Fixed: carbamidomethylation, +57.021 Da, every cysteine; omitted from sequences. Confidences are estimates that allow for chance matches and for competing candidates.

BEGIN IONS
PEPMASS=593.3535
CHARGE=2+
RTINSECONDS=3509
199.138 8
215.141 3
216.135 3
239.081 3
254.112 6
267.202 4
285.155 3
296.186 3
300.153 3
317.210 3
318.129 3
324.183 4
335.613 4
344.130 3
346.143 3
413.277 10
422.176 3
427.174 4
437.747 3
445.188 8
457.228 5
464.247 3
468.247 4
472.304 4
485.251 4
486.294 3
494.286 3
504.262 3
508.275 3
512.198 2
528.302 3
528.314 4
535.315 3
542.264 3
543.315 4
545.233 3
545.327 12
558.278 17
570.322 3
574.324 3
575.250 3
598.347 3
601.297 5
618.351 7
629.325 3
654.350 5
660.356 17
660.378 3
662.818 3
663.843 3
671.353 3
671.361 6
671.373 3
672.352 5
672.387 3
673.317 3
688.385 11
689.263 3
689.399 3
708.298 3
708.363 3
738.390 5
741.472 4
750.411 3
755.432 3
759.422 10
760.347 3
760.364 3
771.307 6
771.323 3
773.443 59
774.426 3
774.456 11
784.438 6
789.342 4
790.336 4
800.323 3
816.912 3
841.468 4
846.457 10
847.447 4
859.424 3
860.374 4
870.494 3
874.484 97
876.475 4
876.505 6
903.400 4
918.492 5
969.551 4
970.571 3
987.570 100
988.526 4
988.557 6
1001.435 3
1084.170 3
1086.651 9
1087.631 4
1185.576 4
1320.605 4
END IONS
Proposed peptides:
* VVITLDDILGK: 0.99
Modifications: none
Chemical formula: C54H96N12O17
Monoisotopic mass: 1184.7016 Da
Mass error: -7.7 ppm
Bonds covered: 6 of 10
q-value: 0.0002
Species: Candidatus Lokiarchaeum
Measured neutral mass: 1184.692 Da
Residues the ladder does not order: D7-K11
Ions assigned: y5 (545.327); y6 +D (660.356); y7 +L (773.443); y8 +T (874.484); y8^2+ (437.747); y9 +I (987.570); y9^2+ (494.286); y10 +V (1086.651); b4 (413.277); y5-17 (528.302); y7-18 (755.432); y9-18 (969.551); y10-17^2+ (535.315); internal LDDI (457.228)

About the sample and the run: Origin (species): Candidatus Lokiarchaeum ossiferum. Conditions of this sample: material: formaldehyde-crosslinked cell lysate; treatment: anti-Lokiactin antibody pull-down; extract: immunoprecipitation, on-bead digest. The proteins had been digested by trypsin. Acquired on timsTOF HT.